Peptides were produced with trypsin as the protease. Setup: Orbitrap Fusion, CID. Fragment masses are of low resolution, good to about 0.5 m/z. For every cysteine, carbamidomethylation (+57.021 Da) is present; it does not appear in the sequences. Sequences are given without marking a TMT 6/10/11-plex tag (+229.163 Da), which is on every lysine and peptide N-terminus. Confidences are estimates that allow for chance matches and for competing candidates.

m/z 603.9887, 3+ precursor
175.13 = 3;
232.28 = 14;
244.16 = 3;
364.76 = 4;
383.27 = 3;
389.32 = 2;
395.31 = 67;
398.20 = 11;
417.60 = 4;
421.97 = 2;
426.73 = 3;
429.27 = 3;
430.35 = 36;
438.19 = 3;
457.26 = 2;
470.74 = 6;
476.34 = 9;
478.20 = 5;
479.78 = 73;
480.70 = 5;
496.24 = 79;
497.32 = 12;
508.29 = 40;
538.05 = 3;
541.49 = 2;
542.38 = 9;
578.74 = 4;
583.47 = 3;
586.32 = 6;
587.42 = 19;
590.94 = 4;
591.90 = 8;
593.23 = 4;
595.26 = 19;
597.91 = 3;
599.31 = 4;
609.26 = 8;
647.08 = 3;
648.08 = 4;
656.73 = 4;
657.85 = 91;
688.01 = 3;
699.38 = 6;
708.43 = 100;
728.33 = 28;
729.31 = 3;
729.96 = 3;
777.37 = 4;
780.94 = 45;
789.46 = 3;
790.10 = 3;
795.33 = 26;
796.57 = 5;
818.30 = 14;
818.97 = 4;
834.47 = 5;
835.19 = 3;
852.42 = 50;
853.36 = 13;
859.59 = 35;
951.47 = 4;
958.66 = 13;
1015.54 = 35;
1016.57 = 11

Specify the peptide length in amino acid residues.
A total of 15 residues.

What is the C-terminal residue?
Arginine (R)

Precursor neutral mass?
Applying (m/z − 1.00728) × 3 yields 1808.944 Da.

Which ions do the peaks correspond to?
y1+ +R = 175.13, y2+ +G = 232.28, y3+ +Y = 395.31, y4+ +T = 496.24, y5+ +L = 609.26, y6+ +W = 795.33, y6++ = 398.20, y7+ +G = 852.42, y7++ = 426.73, y8+ +V = 951.47, y8++ = 476.34, b3+ +GAA = 429.27, b4+ +L = 542.38, b5+ +G = 599.31, b6+ +E = 728.33, b7+ +M = 859.59, b7++ = 430.35, b8+ +V = 958.66, b8++ = 479.78, b9+ +G = 1015.54, b9++ = 508.29, b11++ +WL = 657.85, b12++ +T = 708.43, b13++ +Y = 790.10, b14++ +G = 818.30, y4-H2O+ = 478.20, y6-H2O+ = 777.37, b13-H2O++ = 780.94, y4+ iso1 = 497.32, b6+ iso1 = 729.31, y7+ iso1 = 853.36, b9+ iso1 = 1016.57

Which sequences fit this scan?
GAALGEMVGWLTYGR [0.99]

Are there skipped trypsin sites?
It has none.

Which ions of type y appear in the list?
y1, y2, y3, y4, y5, y6, y7 and y8.

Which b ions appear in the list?
b3, b4, b5, b6, b7, b8, b9, b11, b12, b13 and b14.